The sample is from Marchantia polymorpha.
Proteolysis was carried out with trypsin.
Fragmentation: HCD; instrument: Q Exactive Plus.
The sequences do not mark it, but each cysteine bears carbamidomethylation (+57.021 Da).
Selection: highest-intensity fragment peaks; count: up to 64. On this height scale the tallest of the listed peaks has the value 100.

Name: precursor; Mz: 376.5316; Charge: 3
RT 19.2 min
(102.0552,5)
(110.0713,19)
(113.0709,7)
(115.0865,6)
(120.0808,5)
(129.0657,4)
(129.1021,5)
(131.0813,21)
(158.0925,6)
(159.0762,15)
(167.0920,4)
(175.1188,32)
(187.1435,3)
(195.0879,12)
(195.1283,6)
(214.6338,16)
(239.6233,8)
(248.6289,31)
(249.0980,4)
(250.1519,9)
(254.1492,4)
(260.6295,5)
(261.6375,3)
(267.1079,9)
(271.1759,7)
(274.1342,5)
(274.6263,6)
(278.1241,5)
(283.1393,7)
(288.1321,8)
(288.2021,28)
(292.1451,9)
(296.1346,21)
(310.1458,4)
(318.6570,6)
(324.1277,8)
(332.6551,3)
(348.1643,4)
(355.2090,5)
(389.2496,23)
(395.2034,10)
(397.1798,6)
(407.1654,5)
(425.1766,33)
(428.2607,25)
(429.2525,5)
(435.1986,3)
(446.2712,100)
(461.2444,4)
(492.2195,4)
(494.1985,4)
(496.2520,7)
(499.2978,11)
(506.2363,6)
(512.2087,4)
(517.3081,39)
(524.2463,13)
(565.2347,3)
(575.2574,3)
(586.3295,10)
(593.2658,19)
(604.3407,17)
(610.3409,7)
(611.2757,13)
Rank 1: TGHEVSAGTIR 99%
Modified residues: none
Chemical formula: C46H78N16O17
Share of listed intensity explained: 76%
Bond coverage: 9 of 10
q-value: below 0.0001
Source protein: Peptidase C14 caspase domain-containing protein (AXG93_237s1000, A0A176VKF0)
Observed mass: 1126.573 Da
Order taken from the database: T1-G2
What each peak is:
m/z 175.1188: y1 +R
m/z 288.2021: y2 +I
m/z 389.2496: y3 +T
m/z 195.1283: y3^2+
m/z 446.2712: y4 +G
m/z 517.3081: y5 +A
m/z 604.3407: y6 +S
m/z 159.0762: b2 +TG
m/z 296.1346: b3 +H
m/z 425.1766: b4 +E
m/z 524.2463: b5 +V
m/z 611.2757: b6 +S
m/z 158.0925: y1-NH3
m/z 271.1759: y2-NH3
m/z 428.2607: y4-H2O
m/z 214.6338: y4-H2O^2+
m/z 499.2978: y5-H2O
m/z 250.1519: y5-H2O^2+
m/z 586.3295: y6-H2O
m/z 278.1241: b3-H2O
m/z 407.1654: b4-H2O
m/z 506.2363: b5-H2O
m/z 593.2658: b6-H2O
m/z 332.6551: b7-H2O^2+
m/z 131.0813: a2
m/z 397.1798: a4
m/z 496.2520: a5
m/z 129.0657: AG internal
m/z 167.0920: GH-CO internal
m/z 195.0879: GH internal
m/z 249.0980: HE-H2O internal
m/z 267.1079: HE internal
m/z 324.1277: GHE internal
m/z 102.0552: immonium E
m/z 110.0713: immonium H